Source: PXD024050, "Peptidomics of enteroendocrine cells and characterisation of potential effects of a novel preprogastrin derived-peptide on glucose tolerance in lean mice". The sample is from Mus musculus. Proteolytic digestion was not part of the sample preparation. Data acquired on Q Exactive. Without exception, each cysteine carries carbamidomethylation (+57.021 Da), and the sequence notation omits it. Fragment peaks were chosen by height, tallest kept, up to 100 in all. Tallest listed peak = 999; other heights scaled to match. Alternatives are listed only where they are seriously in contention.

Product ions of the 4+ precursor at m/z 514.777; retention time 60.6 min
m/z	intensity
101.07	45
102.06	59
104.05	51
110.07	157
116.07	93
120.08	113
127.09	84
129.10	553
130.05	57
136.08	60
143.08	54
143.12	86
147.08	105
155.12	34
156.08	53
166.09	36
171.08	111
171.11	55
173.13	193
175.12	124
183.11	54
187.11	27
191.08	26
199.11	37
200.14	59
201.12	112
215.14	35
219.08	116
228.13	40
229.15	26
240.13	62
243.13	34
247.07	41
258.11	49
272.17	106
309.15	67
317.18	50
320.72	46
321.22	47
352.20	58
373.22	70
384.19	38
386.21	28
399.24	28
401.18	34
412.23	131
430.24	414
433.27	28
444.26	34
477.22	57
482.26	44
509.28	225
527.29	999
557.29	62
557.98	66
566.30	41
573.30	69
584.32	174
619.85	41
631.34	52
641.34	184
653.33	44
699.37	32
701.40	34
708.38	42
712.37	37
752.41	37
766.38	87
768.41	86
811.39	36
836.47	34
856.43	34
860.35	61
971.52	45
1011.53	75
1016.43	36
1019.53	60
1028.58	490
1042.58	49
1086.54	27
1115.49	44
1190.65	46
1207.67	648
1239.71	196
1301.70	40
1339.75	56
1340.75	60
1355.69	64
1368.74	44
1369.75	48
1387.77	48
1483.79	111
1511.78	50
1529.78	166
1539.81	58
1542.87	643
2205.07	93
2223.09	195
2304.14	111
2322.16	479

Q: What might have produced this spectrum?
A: KAMIEKLEKEGSAGGPGTPR
Estimated confidence: firm, 99%

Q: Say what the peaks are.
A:
175.12  y1
272.17  y2
373.22  y3
430.24  y4
527.29  y5
584.32  y6
641.34  y7
712.37  y8
856.43  y10
557.29  y12++
1355.69  y14
1483.79  y15
200.14  b2
444.26  b4
573.30  b5
701.40  b6
708.38  b13++
1529.78  b15
412.23  y4-H2O
509.28  y5-H2O
566.30  y6-H2O
183.11  b2-NH3
699.37  b13-H2O++
1511.78  b15-H2O
102.06  immonium E
104.05  immonium M

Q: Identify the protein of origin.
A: Smoothelin (Smtn, Q921U8), residues 771 to 790.

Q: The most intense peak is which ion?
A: At m/z 527.29: y5, corresponding to the last 5 residues (PGTPR), charge 1+.